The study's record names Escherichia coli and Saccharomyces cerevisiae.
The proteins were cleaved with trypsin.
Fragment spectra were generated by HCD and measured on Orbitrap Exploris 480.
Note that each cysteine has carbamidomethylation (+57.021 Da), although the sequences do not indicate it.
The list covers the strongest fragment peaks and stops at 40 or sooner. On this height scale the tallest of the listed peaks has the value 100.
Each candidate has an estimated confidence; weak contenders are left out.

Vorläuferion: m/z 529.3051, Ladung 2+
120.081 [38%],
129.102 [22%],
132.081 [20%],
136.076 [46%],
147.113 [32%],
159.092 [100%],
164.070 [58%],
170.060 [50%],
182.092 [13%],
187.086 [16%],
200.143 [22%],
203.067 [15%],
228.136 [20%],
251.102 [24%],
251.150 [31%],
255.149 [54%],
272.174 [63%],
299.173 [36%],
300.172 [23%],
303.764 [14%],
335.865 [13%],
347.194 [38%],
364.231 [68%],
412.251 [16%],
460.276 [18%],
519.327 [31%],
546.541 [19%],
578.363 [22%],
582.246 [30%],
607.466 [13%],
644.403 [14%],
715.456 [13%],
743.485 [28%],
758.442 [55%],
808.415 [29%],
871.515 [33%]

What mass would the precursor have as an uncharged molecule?
Subtract 1.00728 from the m/z and multiply the result by 2: 1056.596 Da.

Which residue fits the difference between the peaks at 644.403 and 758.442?
That is a gap of 114.039, so it matches asparagine (N) (residue mass 114.043).

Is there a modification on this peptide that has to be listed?
No modifications to list.

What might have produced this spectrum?
1. WLNLAIAEK: very strong

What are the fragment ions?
[(129.102, "y1-H2O"), (147.113, "y1"), (159.092, "immonium W"), (272.174, "a2"), (299.173, "int(NLA)"), (300.172, "b2"), (347.194, "y3"), (460.276, "y4"), (644.403, "y6"), (758.442, "y7"), (871.515, "y8")]

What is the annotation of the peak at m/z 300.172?
m/z 300.172 is assigned as b2, that is, the first 2 residues (WL), charge 1+.

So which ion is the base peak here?
At m/z 159.092: immonium W, corresponding to the immonium ion of tryptophan.

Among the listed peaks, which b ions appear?
b2.